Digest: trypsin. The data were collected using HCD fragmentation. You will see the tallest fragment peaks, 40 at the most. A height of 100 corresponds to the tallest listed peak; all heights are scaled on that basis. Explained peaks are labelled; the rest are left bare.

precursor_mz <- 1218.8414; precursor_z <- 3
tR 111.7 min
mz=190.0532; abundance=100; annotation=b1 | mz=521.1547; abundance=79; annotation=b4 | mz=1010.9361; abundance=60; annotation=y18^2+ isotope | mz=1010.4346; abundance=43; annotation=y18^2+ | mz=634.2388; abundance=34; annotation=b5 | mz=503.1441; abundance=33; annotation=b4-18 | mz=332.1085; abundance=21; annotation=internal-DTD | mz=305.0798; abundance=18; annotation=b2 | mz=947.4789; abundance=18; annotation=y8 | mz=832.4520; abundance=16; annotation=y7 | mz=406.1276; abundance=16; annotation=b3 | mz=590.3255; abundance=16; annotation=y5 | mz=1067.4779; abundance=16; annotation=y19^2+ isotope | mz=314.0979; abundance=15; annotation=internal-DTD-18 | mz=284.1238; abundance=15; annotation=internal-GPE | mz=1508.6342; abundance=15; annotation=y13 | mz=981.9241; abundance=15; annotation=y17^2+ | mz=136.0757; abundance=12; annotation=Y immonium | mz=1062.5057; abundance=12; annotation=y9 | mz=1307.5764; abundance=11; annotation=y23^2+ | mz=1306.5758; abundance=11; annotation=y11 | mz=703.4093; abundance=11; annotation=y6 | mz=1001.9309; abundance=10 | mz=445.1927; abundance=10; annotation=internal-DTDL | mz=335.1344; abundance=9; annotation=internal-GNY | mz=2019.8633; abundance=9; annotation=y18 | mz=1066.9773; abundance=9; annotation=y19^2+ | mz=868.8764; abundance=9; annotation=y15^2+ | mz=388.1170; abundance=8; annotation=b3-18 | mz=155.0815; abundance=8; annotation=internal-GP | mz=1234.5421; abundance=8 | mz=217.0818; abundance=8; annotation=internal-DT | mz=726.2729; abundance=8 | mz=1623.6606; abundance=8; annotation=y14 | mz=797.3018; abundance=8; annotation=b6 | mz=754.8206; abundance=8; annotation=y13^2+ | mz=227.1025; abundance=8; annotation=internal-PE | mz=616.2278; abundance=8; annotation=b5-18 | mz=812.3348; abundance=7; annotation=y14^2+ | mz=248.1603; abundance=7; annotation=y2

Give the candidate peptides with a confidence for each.
[+42.0106]-M[+15.9949]DTDLYDEFGNYIGPELDSDEDDDELGRETK [99%]

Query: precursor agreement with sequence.
From the calculated m/z, 1218.8406, an error of +0.7 ppm follows.

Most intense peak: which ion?
m/z 190.0532 is assigned as b1, that is, the first residue (M), charge 1+.

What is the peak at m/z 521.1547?
What appears at m/z 521.1547 is b4, namely the first 4 residues (MDTD), charge 1+.